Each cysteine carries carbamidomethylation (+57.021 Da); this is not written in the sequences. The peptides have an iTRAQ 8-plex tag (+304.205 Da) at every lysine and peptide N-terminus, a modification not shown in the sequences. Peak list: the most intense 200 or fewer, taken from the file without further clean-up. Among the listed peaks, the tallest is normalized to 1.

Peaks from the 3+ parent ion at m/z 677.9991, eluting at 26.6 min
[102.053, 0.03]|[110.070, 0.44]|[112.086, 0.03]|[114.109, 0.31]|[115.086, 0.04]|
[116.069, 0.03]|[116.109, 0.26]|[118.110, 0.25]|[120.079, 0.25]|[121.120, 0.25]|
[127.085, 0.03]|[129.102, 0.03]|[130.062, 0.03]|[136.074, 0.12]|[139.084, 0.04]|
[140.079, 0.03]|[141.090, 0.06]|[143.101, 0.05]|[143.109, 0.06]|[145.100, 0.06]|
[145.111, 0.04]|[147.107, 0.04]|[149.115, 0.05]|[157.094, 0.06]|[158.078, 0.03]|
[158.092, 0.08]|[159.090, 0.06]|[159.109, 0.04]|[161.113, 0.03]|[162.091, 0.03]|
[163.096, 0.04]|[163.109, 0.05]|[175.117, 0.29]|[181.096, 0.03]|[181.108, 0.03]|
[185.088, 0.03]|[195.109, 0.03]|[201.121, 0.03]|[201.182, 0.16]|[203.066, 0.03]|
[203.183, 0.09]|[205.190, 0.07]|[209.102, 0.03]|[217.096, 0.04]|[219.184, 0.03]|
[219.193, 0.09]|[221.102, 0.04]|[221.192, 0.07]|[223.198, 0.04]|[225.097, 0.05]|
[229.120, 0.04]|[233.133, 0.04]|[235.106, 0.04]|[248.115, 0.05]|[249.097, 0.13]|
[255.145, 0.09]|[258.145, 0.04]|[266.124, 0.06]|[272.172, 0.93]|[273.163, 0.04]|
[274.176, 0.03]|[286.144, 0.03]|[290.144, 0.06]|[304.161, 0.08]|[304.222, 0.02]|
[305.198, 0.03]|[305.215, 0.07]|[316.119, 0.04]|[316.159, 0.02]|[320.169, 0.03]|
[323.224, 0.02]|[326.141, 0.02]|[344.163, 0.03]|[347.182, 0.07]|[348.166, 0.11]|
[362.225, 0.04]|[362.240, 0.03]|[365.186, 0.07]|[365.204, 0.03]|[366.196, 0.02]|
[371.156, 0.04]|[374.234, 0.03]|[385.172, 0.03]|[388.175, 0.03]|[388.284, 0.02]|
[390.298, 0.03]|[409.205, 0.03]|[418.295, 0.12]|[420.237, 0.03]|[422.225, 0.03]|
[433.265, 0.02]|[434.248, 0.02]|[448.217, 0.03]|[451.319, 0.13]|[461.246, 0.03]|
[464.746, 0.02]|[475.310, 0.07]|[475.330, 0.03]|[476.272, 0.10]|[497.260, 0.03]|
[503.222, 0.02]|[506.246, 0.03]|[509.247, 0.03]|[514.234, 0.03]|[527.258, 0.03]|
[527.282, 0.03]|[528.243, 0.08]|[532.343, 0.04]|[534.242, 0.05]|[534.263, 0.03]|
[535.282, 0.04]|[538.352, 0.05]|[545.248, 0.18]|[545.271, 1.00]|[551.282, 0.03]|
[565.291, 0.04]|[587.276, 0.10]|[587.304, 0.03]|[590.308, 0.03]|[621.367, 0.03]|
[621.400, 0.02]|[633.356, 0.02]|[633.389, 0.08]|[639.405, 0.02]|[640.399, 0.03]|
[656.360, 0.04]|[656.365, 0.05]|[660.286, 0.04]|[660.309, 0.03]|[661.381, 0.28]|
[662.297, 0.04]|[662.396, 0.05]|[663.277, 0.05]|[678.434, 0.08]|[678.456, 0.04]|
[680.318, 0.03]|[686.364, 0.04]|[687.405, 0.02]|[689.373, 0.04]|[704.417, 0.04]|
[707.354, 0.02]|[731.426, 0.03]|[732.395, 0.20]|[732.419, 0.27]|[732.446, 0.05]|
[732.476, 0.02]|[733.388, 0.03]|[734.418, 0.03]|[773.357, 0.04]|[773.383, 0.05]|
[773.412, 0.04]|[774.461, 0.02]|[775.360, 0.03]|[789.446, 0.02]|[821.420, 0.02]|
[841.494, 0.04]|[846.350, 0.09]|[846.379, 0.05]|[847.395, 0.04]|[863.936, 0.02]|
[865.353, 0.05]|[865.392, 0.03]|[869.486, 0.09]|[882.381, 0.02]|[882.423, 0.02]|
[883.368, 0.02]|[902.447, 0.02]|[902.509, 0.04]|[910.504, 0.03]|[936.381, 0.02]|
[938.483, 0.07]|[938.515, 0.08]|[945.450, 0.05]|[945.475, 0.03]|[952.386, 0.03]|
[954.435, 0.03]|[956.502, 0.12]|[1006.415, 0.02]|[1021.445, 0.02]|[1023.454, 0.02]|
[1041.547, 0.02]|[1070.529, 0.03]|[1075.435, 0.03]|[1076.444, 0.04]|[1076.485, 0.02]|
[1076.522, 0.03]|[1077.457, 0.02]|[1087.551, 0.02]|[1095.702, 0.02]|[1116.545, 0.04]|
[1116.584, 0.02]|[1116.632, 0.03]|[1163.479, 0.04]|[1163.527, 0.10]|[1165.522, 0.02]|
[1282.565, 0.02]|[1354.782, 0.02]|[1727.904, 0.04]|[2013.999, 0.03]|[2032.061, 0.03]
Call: LGGEAHSMVWDPSGER
Chance of being right: 99%
PTMs: only the fixed ones | Calculated monoisotopic mass: 2030.9787 Da | Error: -1.6 ppm | Bonds covered: 15 of 15 | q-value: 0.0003 | From protein: Aladin seven-bladed propeller domain-containing protein (AAAS, A0ABI7Z996) | Position in protein: 395-410
Explained peaks: 545.271: y_5 | 110.070: immonium H | 114.109: tag reporter | 175.117: y_1 | 661.381: b_4 | 732.419: b_5 | 116.109: tag reporter | 118.110: tag reporter | 121.120: tag reporter | 418.295: b_1 | 956.502: b_7 | 1163.527: y_10 | 869.486: b_6 | 528.243: y_5-NH3 | 158.092: y_1-NH3 | 938.515: b_7-H2O | 633.389: a_4 | 304.161: y_2 | 305.215: intact tag | 475.310: b_2 | 159.090: immonium W | 846.379: y_7 | 945.450: y_8 | 371.156: int. PSGE | 532.343: b_3 | 660.286: y_6 | 535.282: b_8-H2O(2+) | 448.217: y_4 | 181.096: y_3(2+) | 527.258: y_5-H2O | 390.298: a_1 | 112.086: immonium R-NH3 | 102.053: immonium E | 344.163: y_3-NH3 | 1076.485: y_9 | 1087.551: b_8 | 1282.565: y_11-H2O

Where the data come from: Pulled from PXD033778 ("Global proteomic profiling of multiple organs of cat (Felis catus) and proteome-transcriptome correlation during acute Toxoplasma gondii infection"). The sample derives from Felis catus. Sample details: time: 7 days post-infection. Protein cleavage by trypsin. The mass spectrometer used for acquisition was TripleTOF 5600.